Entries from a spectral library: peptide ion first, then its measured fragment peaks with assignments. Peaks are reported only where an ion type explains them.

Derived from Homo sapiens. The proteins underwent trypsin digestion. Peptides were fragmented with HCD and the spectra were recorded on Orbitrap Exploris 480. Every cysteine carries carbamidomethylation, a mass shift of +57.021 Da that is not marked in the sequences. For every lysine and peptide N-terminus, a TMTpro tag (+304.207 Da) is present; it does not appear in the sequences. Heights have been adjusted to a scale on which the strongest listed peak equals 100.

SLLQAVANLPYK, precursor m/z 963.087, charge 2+
136.075	14	imm Y
171.112	3	internal AV
183.149	3	internal LP-CO
211.144	2	internal LP
299.171	3	internal QAV
305.214	22	whole tag
364.251	2	a1
392.246	18	b1
451.319	39	y1
477.335	5	a2
487.319	4	b2-H2O
505.330	23	b2
590.420	6	a3
614.383	4	y2
618.413	25	b3
711.435	100	y3
718.476	4	a4
746.472	36	b4
789.516	4	a5
817.509	43	b5
824.518	16	y4
888.584	4	a6
916.576	28	b6
921.531	3	y5-NH3
938.559	10	y5
954.577	7	p-NH3 2+
987.613	16	b7
1009.599	17	y6
1073.658	3	a8
1101.659	26	b8
1108.669	7	y7
1179.705	7	y8
1214.743	24	b9
1307.766	4	y9
1474.861	2	b11
Estimated probability: 0.99

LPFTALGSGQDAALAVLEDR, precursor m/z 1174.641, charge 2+
120.080	8	imm F
158.092	2	y1-NH3
175.119	24	y1
217.133	4	internal PF-CO
245.128	4	internal PF
273.119	1	y2-NH3
290.145	7	y2
305.214	29	whole tag
328.165	2	internal PFT-H2O
346.175	3	internal PFT
390.303	37	a1
417.213	3	internal PFTA
418.298	100	b1
419.188	2	y3
515.349	1	b2
530.297	2	internal PFTAL
532.271	6	y4
631.342	3	y5
634.423	4	a3
662.418	10	b3
702.376	7	y6
735.471	2	a4
745.457	2	b4-H2O
763.466	8	b4
806.508	1	a5
815.460	4	y7
816.490	2	b5-H2O
834.502	12	b5
886.498	5	y8
947.587	9	b6
956.986	1	y19-H2O 2+
957.534	44	y9
965.994	3	y19 2+
1004.608	2	b7
1054.551	2	y10-H2O
1072.558	6	y10
1091.640	2	b8
1165.635	2	p-H2O 2+
1200.621	2	y11
1257.641	7	y12
1344.673	8	y13
1391.750	4	b11
1401.695	28	y14
1514.777	14	y15
1533.816	2	b13
1585.817	10	y16
1686.865	7	y17
1833.931	2	y18
1912.975	2	y19-H2O
1930.984	37	y19
Estimated probability: 0.99

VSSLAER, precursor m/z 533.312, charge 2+
112.087	10	imm R-NH3
157.108	4	y1-H2O
158.092	17	y1-NH3
175.118	100	y1
287.134	7	y2-NH3
304.160	4	y2
305.214	20	whole tag
358.172	6	y3-NH3
375.198	4	y3
376.287	6	a1
404.282	12	b1
488.281	3	y4
491.311	4	b2
524.308	4	p-H2O 2+
550.350	3	a3
560.335	8	b3-H2O
575.312	4	y5
578.346	22	b3
662.346	14	y6
663.435	6	a4
673.419	5	b4-H2O
691.429	22	b4
762.467	20	b5
891.507	6	b6
Estimated probability: 0.99